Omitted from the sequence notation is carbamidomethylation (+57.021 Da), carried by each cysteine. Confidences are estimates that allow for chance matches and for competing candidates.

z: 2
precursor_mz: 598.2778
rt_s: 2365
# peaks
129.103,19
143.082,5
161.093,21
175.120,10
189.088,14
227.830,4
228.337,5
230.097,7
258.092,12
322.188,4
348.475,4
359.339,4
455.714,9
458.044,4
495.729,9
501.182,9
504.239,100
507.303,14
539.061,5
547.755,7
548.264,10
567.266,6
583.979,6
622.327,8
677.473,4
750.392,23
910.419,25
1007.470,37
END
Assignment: TSPCQDFGKR
Estimated confidence: 99%
Backbone bonds with an ion: 7 of 9; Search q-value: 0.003; Source protein: Pleckstrin (Plek, Q9JHK5); Organism: Mus musculus; Termini: one end was not made by the enzyme
Fragment assignments: a2 at 161.09, y1 at 175.12, b2 at 189.09, internal-PC-CO at 230.10, internal-PC at 258.09, y7^2 at 455.71, y8-NH3^2 at 495.73, y8^2 at 504.24, y4 at 507.30, y9^2 at 547.76, y5 at 622.33, y6 at 750.39, y7 at 910.42, y8 at 1007.47

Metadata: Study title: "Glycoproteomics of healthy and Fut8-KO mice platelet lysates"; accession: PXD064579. The specimen is from Mus musculus. Recorded for this sample: material: platelet lysate; extract: HILIC glycopeptide enrichment of tryptic peptides. Digested with trypsin. Which instrument and fragmentation? Orbitrap Exploris 480 and HCD.